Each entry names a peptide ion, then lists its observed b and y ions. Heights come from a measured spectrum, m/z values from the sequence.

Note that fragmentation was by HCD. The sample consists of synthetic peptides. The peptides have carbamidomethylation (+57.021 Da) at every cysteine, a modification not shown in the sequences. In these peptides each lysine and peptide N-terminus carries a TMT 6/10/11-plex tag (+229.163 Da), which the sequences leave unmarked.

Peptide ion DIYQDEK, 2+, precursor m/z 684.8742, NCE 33
345.197 : 100% b(1)
376.276 : 17% y(1)
458.281 : 17% b(2)
505.318 : 42% y(2)
620.345 : 8% y(3)
621.345 : 17% b(3)
748.404 : 8% y(4)
749.403 : 8% b(4)
864.430 : 25% b(5)
911.467 : 17% y(5)
1024.551 : 50% y(6)

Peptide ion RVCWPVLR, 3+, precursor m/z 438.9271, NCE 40
175.119 : 100% y(1)
193.639 : 23% b(1)²⁺
194.139 : 4% y(3)²⁺
242.666 : 7% y(4)²⁺
243.174 : 4% b(2)²⁺
288.203 : 19% y(2)
323.189 : 19% b(3)²⁺
386.271 : 7% b(1)
387.271 : 27% y(3)
416.228 : 30% b(4)²⁺
464.755 : 32% b(5)²⁺
465.255 : 21% y(7)²⁺
484.324 : 100% y(4)
485.340 : 46% b(2)
514.289 : 10% b(6)²⁺
645.370 : 7% b(3)
670.404 : 12% y(5)
830.434 : 9% y(6)
831.450 : 14% b(4)
929.503 : 9% y(7)
1027.571 : 2% b(6)

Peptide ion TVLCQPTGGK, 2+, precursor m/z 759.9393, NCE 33
331.218 : 30% b(1)
376.276 : 10% y(1)
430.286 : 43% b(2)
433.297 : 8% y(2)
490.319 : 14% y(3)
543.370 : 35% b(3)
591.366 : 6% y(4)
688.419 : 100% y(5)
703.401 : 28% b(4)
816.478 : 15% y(6)
831.460 : 50% b(5)
928.512 : 2% b(6)
976.508 : 26% y(7)
1029.560 : 6% b(7)
1086.582 : 2% b(8)
1089.592 : 24% y(8)
1143.603 : 3% b(9)
1188.661 : 12% y(9)

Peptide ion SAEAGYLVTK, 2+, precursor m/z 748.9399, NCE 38
317.202 : 67% b(1)
376.276 : 86% y(1)
388.239 : 48% b(2)
477.323 : 100% y(2)
517.282 : 90% b(3)
576.392 : 48% y(3)
588.319 : 38% b(4)
645.341 : 53% b(5)
689.476 : 30% y(4)
808.404 : 62% b(6)
852.539 : 9% y(5)
909.561 : 20% y(6)
921.488 : 49% b(7)
980.598 : 18% y(7)
1020.556 : 25% b(8)
1109.640 : 7% y(8)
1121.604 : 6% b(9)
1180.677 : 7% y(9)

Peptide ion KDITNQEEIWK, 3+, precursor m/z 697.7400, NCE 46
294.218 : 5% b(1)²⁺
351.731 : 100% b(2)²⁺
376.276 : 41% y(1)
408.273 : 10% b(3)²⁺
458.797 : 8% b(4)²⁺
515.818 : 17% b(5)²⁺
562.355 : 38% y(2)
579.848 : 10% b(6)²⁺
587.428 : 7% b(1)
644.369 : 7% b(7)²⁺
675.439 : 9% y(3)
702.455 : 28% b(2)
708.890 : 2% b(8)²⁺
804.482 : 4% y(4)
815.539 : 3% b(3)
916.587 : 3% b(4)
933.524 : 1% y(5)
1030.630 : 6% b(5)
1158.688 : 1% b(6)
1287.731 : 1% b(7)

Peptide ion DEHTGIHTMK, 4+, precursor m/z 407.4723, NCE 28
254.162 : 4% y(2)²⁺
304.686 : 6% y(3)²⁺
306.153 : 29% b(3)²⁺
340.508 : 19% b(7)³⁺
345.197 : 62% b(1)
356.677 : 11% b(4)²⁺
373.215 : 22% y(4)²⁺
374.191 : 8% b(8)³⁺
376.276 : 100% y(1)
385.188 : 23% b(5)²⁺
417.871 : 4% b(9)³⁺
428.231 : 14% y(9)³⁺
429.757 : 3% y(5)²⁺
441.730 : 16% b(6)²⁺
458.268 : 12% y(6)²⁺
474.240 : 50% b(2)
507.316 : 70% y(2)
508.792 : 32% y(7)²⁺
510.259 : 23% b(7)²⁺
560.783 : 4% b(8)²⁺
608.364 : 33% y(3)
611.299 : 6% b(3)
745.423 : 3% y(4)
769.368 : 7% b(5)
882.452 : 13% b(6)

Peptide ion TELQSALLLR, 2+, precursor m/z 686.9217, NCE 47
175.119 : 100% y(1)
288.203 : 12% y(2)
331.218 : 26% b(1)
401.287 : 9% y(3)
460.260 : 81% b(2)
514.371 : 6% y(4)
573.345 : 56% b(3)
585.408 : 7% y(5)
672.440 : 8% y(6)
701.403 : 53% b(4)
788.435 : 60% b(5)
800.499 : 7% y(7)
859.472 : 41% b(6)
913.583 : 13% y(8)
972.556 : 12% b(7)
1042.625 : 6% y(9)

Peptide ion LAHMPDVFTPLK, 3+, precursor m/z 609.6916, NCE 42
276.179 : 55% b(3)²⁺
293.710 : 16% y(3)²⁺
341.699 : 22% b(4)²⁺
343.254 : 19% b(1)
376.276 : 66% y(1)
390.225 : 2% b(5)²⁺
414.291 : 61% b(2)
447.739 : 77% b(6)²⁺
489.360 : 32% y(2)
497.273 : 9% b(7)²⁺
551.350 : 100% b(3)
586.413 : 83% y(3)
682.391 : 34% b(4)
687.460 : 17% y(4)
834.529 : 6% y(5)
894.471 : 6% b(6)
933.597 : 1% y(6)
993.539 : 1% b(7)